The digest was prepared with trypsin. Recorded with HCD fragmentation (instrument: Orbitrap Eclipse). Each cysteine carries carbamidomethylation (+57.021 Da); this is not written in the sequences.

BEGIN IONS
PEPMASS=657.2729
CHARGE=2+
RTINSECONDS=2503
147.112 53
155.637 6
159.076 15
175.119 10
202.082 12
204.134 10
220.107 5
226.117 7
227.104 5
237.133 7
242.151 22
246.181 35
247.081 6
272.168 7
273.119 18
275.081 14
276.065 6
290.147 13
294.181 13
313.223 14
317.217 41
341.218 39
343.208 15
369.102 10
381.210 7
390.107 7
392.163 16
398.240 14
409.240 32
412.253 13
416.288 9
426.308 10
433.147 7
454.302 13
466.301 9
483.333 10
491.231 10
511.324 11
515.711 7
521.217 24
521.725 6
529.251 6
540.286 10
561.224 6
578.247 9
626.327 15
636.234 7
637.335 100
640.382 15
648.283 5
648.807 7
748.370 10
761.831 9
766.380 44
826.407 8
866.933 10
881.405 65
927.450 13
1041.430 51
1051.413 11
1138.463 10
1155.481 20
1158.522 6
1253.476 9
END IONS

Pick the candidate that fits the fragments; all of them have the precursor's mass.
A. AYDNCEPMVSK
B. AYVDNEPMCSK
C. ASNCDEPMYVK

Best fit: C
Count of matched b and y ions: 1 for A, 1 for B and 14 for C.

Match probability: 0.99
Peak annotations:
147.112	y1
246.181	y2
409.240	y3
540.286	y4
637.335	y5
766.380	y6
881.405	y7
1041.430	y8
521.217	y8++
1155.481	y9
578.247	y9++
159.076	b2
273.119	b3
433.147	b4
748.370	y6-H2O
1138.463	y9-NH3
202.082	internal SN
227.104	internal EP
275.081	internal NC
276.065	internal CD
390.107	internal NCD
392.163	internal PMY
491.231	internal PMYV